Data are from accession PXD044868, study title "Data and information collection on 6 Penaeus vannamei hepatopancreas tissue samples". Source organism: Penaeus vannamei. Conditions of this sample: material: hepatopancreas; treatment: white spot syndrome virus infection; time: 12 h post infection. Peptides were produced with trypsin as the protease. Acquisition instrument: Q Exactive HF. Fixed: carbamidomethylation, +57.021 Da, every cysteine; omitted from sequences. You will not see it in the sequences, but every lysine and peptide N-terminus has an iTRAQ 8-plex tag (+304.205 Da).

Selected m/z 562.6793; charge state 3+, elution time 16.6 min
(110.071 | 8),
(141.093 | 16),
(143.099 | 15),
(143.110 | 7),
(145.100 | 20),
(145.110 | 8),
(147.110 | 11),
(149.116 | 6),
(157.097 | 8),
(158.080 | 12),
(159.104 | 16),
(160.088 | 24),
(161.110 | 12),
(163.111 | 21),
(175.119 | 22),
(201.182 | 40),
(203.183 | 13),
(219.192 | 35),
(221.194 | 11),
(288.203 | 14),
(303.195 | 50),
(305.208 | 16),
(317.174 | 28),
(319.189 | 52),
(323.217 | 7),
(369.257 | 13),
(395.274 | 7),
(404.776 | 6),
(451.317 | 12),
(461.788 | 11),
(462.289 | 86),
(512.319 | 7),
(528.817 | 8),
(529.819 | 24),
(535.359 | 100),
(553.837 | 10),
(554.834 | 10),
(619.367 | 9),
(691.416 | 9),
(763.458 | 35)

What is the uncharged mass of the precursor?
Evaluating 3 × (m/z − 1.00728) gives 1685.016 Da.

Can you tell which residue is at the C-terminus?
The residue is lysine (K).

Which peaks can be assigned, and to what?
  451.317 y_1+ +K
  763.458 y_5+
  369.257 b_1++ +K
  404.776 b_2++ +A
  462.289 b_3++ +D
  305.208 whole tag

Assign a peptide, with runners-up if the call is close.
KADPAGSK - 90%

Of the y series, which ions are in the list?
y1 and y5.

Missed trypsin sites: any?
1: after K1.